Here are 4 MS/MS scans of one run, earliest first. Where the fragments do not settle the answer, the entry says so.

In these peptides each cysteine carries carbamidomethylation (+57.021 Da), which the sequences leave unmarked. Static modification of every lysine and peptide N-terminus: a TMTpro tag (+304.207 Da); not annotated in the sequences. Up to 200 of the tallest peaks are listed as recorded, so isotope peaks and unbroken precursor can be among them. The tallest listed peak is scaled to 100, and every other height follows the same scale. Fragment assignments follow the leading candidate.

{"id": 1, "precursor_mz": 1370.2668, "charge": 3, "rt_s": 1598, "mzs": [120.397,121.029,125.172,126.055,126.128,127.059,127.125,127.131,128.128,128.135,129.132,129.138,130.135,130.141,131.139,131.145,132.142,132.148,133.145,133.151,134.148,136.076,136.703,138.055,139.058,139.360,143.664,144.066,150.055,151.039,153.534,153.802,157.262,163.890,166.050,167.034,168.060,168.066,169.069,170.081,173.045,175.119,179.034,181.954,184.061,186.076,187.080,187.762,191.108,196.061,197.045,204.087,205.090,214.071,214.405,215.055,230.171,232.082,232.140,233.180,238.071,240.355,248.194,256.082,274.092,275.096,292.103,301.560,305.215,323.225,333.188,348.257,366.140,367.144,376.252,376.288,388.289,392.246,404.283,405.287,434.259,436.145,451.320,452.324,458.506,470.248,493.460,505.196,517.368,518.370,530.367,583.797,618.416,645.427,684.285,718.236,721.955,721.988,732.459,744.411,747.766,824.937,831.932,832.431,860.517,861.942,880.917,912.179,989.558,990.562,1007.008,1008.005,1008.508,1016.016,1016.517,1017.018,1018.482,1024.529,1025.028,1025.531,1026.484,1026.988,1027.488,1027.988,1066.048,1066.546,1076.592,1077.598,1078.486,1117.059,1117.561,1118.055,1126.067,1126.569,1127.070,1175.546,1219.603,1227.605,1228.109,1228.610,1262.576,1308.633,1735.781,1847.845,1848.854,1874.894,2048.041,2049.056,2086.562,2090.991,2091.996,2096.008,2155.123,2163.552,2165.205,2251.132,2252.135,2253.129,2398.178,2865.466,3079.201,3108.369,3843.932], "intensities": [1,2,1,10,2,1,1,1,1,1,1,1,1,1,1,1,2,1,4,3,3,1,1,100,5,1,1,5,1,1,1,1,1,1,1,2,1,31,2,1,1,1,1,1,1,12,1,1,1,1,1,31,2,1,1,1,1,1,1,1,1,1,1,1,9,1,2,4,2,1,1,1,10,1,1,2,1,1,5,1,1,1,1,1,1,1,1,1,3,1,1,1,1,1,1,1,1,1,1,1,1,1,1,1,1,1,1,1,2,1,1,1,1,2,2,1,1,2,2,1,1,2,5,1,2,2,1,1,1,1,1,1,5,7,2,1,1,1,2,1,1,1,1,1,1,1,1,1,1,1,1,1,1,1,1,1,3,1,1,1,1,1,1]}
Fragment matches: y2 +GR at 232.14; y4 +HT at 470.25; b1 +V at 404.28; b2 +L at 517.37; b5 +TNQ at 860.52; b6 +E at 989.56; b7 +S at 1076.59; a1 at 376.29; ox HexNAc fragment at 138.06; ox HexNAc fragment at 144.07; ox HexNAc-2H2O at 168.07; ox HexNAc-H2O at 186.08; ox HexNAc at 204.09; ox HexHexNAc at 366.14; Y0++ at 1024.53; Y1++ at 1126.07; Y1 at 2251.13; tag ion at 305.22; reporter ion at 126.13; reporter ion at 127.13; reporter ion at 127.13; reporter ion at 128.13; reporter ion at 128.14; reporter ion at 129.13; reporter ion at 129.14; reporter ion at 130.14; reporter ion at 130.14; reporter ion at 131.14; reporter ion at 131.15; reporter ion at 132.14; reporter ion at 132.15; reporter ion at 133.15; reporter ion at 133.15; reporter ion at 134.15; ox HexNAc fragment iso1 at 139.06; ox HexNAc-2H2O iso1 at 169.07; ox HexNAc-H2O iso1 at 187.08; ox HexNAc iso1 at 205.09; ox HexHexNAc iso1 at 367.14; b1 iso1 at 405.29; b2 iso1 at 518.37; b6 iso1 at 990.56; Y0++ iso1 at 1025.03; Y0++ iso2 at 1025.53; b7 iso1 at 1077.60; Y1++ iso1 at 1126.57; Y1++ iso2 at 1127.07; Y1 iso1 at 2252.14; Y1 iso2 at 2253.13
Candidate sequences:
#1 VLTNQESPYQNHTGR with an N-glycan of about 2061 Da, composition not settled (fairly confident, 90%)

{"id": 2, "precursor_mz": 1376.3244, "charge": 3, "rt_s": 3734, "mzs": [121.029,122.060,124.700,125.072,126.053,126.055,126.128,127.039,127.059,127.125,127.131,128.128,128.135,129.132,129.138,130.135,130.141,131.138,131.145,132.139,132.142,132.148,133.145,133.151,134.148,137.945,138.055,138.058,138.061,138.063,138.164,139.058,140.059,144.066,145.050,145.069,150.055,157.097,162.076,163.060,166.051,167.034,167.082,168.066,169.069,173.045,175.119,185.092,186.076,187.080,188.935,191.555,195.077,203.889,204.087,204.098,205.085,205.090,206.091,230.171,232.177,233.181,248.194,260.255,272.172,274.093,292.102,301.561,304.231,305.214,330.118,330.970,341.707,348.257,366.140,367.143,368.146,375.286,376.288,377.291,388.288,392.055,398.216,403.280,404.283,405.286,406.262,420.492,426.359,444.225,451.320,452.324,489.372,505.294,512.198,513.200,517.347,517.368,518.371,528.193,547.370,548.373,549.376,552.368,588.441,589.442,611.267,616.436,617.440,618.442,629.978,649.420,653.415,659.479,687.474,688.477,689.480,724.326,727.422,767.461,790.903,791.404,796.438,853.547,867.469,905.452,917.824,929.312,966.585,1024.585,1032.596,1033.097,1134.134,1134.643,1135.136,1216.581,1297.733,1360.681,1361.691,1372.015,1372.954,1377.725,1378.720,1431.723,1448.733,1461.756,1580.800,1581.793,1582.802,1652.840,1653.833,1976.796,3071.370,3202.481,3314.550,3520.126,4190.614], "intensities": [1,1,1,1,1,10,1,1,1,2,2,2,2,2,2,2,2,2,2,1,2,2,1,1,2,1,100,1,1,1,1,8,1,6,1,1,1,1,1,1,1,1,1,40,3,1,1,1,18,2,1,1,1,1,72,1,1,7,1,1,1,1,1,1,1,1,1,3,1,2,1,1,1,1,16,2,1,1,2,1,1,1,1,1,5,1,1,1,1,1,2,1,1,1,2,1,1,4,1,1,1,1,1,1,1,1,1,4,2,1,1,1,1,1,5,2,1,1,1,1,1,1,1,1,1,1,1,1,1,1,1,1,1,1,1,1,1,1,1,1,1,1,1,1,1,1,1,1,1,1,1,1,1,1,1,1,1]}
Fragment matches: nothing assigned
Candidate sequences: none found

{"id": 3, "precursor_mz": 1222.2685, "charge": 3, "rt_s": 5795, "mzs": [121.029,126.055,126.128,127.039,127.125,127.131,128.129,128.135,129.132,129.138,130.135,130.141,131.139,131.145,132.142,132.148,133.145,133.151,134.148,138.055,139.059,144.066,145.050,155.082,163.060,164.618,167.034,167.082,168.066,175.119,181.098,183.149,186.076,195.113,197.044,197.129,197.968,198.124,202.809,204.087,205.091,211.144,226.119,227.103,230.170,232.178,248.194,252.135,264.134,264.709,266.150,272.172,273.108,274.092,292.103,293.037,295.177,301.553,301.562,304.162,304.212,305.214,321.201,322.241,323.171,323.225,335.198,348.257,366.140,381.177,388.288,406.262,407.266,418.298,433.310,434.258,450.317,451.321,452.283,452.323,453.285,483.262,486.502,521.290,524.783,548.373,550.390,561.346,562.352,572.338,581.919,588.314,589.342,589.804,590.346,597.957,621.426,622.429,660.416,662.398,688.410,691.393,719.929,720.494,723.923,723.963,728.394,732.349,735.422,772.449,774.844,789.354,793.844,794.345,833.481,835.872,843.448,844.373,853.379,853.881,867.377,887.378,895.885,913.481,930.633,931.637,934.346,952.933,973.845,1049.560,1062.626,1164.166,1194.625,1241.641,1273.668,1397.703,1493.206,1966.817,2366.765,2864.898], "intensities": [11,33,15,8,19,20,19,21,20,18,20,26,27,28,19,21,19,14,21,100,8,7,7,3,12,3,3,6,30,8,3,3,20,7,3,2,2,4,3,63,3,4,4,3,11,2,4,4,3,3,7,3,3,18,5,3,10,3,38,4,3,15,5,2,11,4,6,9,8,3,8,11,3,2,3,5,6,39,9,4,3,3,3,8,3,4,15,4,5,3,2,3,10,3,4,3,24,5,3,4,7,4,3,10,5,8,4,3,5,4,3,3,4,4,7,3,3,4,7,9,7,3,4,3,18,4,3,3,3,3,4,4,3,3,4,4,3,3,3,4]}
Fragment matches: y1 +K at 451.32; y2 +V at 550.39; y3 +A at 621.43; y4 +V at 720.49; y6 +PL at 930.63; b1 +F at 452.28; b2 +H at 589.34; b2++ at 295.18; b3 +V at 688.41; b5++ +NY at 483.26; b7 +TQ at 1194.63; y1-H2O at 433.31; b6-H2O++ at 524.78; b8-H2O at 1273.67; a2 at 561.35; a3 at 660.42; ox HexNAc fragment at 138.06; ox HexNAc fragment at 144.07; ox HexNAc-2H2O at 168.07; ox HexNAc-H2O at 186.08; ox HexNAc at 204.09; ox HexHexNAc at 366.14; Y0++ at 1062.63; Y1++ at 1164.17; internal PL-CO at 183.15; internal QP-CO at 198.12; internal PL at 211.14; internal QP at 226.12; tag ion at 305.21; reporter ion at 126.13; reporter ion at 127.13; reporter ion at 127.13; reporter ion at 128.13; reporter ion at 128.14; reporter ion at 129.13; reporter ion at 129.14; reporter ion at 130.14; reporter ion at 130.14; reporter ion at 131.14; reporter ion at 131.15; reporter ion at 132.14; reporter ion at 132.15; reporter ion at 133.15; reporter ion at 133.15; reporter ion at 134.15; ox HexNAc fragment iso1 at 139.06; ox HexNAc iso1 at 205.09; y1 iso1 at 452.32; b1 iso1 at 453.29; b2 iso1 at 590.35; y3 iso1 at 622.43; y6 iso1 at 931.64
Candidate sequences:
#1 FHVNYTQPLVAVK carrying about 1541 Da of N-glycan of unsettled composition (fairly confident, 90%)

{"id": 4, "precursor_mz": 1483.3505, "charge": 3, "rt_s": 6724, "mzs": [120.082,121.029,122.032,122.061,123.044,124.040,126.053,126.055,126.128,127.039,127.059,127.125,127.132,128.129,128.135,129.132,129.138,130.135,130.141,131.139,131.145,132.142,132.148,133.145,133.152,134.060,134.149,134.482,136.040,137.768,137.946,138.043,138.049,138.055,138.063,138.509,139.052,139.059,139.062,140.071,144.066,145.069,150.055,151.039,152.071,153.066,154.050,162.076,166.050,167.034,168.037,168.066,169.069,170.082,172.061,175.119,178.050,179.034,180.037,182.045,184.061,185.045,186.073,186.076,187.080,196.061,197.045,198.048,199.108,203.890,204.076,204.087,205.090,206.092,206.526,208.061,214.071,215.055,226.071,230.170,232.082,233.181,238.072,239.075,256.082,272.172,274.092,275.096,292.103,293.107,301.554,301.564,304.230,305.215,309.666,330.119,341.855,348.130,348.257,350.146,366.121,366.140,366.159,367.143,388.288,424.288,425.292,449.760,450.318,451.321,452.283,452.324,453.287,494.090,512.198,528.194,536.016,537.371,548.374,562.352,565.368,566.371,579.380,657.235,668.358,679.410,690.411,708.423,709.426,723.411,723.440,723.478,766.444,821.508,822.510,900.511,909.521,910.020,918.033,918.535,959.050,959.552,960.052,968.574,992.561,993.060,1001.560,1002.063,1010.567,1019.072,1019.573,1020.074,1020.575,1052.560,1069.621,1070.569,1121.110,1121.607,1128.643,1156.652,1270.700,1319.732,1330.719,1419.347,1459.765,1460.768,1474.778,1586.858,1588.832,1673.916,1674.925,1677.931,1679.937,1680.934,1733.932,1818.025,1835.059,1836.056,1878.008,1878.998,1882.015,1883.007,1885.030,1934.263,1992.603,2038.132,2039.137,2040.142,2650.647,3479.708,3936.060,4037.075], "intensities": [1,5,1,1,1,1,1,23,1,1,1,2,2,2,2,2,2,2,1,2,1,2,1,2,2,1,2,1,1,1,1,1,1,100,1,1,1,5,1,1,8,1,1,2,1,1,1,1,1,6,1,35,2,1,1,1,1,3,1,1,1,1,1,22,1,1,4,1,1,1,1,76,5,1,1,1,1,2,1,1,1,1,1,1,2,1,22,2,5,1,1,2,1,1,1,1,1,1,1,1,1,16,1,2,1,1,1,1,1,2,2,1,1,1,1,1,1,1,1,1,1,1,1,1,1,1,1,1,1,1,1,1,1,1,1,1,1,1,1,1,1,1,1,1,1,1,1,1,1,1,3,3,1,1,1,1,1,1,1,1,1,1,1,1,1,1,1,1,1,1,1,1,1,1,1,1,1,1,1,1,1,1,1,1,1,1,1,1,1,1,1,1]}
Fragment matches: y1 +K at 451.32; y2 +Q at 579.38; y3 +E at 708.42; b1 +F at 452.28; y3-H2O at 690.41; a1 at 424.29; ox HexNAc fragment at 138.06; ox HexNAc fragment at 144.07; ox HexNAc-2H2O at 168.07; ox HexNAc-H2O at 186.08; ox HexNAc at 204.09; ox NeuAc-H2O at 274.09; ox NeuAc at 292.10; ox HexHexNAc at 366.14; Y0++ at 918.03; Y1++ at 1019.57; tag ion at 305.22; reporter ion at 126.13; reporter ion at 127.13; reporter ion at 127.13; reporter ion at 128.13; reporter ion at 128.14; reporter ion at 129.13; reporter ion at 129.14; reporter ion at 130.14; reporter ion at 130.14; reporter ion at 131.14; reporter ion at 131.15; reporter ion at 132.14; reporter ion at 132.15; reporter ion at 133.15; reporter ion at 133.15; reporter ion at 134.15; ox HexNAc fragment iso1 at 145.07; ox HexNAc-2H2O iso1 at 169.07; ox HexNAc-H2O iso1 at 187.08; ox HexNAc iso1 at 205.09; ox HexNAc iso2 at 206.09; ox NeuAc-H2O iso1 at 275.10; ox NeuAc iso1 at 293.11; ox HexHexNAc iso1 at 367.14; a1 iso1 at 425.29; y1 iso1 at 452.32; b1 iso1 at 453.29; y3 iso1 at 709.43; Y0++ iso1 at 918.54; Y1++ iso1 at 1020.07; Y1++ iso2 at 1020.58
Candidate sequences:
#1 FINSTFLEQK with an N-glycan of about 2612 Da, composition not settled, taking the precursor as the M+1 isotope peak (fairly confident, 90%)

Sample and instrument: organism=Mus musculus. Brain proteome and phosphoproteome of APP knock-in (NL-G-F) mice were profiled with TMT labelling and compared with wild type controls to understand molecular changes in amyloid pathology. Experimental condition: material: brain. Enzyme: trypsin. Peptides were fragmented with HCD and the spectra were recorded on Q Exactive HF.